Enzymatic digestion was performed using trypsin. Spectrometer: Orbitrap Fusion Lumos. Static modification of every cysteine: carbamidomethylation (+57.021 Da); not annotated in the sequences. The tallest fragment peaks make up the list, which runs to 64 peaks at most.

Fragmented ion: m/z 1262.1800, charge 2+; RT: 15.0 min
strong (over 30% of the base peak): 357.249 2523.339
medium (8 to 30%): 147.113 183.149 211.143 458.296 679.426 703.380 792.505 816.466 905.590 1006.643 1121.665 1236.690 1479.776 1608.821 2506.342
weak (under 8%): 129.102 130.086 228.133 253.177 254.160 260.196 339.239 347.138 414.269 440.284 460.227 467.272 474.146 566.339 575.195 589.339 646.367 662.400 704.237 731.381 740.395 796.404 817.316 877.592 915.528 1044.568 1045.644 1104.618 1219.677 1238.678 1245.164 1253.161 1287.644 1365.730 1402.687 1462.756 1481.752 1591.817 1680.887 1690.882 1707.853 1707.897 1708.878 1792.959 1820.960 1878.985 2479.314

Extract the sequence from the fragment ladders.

Neutral mass 2522.345 Da (precursor m/z 1262.1800, 2+).

Reading from the C-terminal end, the y series starts at water plus a proton (19.018):
y1 147.113: +128.095 = K
y2 260.196: +113.083 = L/I
y3 357.249: +97.053 = P
y4 458.296: +101.047 = T
y5 589.339: +131.043 = M
y? 703.380: +114.041 = tentatively N, or G + G
y? 816.466: +113.086 = L/I
y? 915.528: +99.062 = V
y? 1044.568: +129.040 = E
y? 1402.687: +358.119 = a gap that this step does not resolve
Between the last y ion and the whole peptide (MH+): 1120.67 = a gap that this step does not resolve

b ions in order from the N-terminus, measured from a proton (1.007):
b2 254.160: +253.153 = possibly P + R (order not shown)
b4 467.272: +213.112 = possibly G + R, or N + V (order not shown)
b5 566.339: +99.067 = V
b6 679.426: +113.087 = L/I
b7 792.505: +113.079 = L/I
b8 905.590: +113.085 = L/I
b9 1006.643: +101.053 = T
b10 1121.665: +115.022 = D
b11 1236.690: +115.025 = D
b13 1479.776: +243.086 = possibly D + Q, or E + N, or G + W (order not shown)
b14 1608.821: +129.045 = E
b15 1707.897: +99.076 = V

That gives (253.153 Da)(213.112 Da)VLLLTDD(243.086 Da)EVL(114.041 Da)MTPLK; these steps do not settle the rest. Read L as L or I.

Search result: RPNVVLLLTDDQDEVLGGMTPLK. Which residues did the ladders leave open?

253.153 Da is RP, whose residues add up to 253.154.
213.112 Da is NV, whose residues add up to 213.111.
243.086 Da is QD, whose residues add up to 243.086.
114.041 Da is GG, whose residues add up to 114.043.
Calculated mass 2522.341 Da; observed 2522.345 Da.

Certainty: high
Annotated peaks:
precursor	2523.339
y3	357.249
b10	1121.665
b11	1236.690
b8	905.590
b14	1608.821
y4	458.296
b7	792.505
y7	703.380
b13	1479.776
y1	147.113
internal-PL-CO	183.149
y8	816.466
b6	679.426
b9	1006.643
internal-PL	211.143
b5	566.339
y2	260.196
y10	1044.568
y1-H2O	129.102
b15	1707.897
y1-NH3	130.086
b11-NH3	1219.677
y3-H2O	339.239
y13	1402.687
b16	1820.960
a8	877.592
y5	589.339
b2	254.160
internal-GGMT	347.138
b14-NH3++	796.404
b13++	740.395
y4-H2O	440.284
y9	915.528
b4	467.272
precursor-H2O++	1253.161
b13-NH3	1462.756
b13-H2O++	731.381
internal-DDQD	474.146
internal-LGG	228.133
b6-NH3	662.400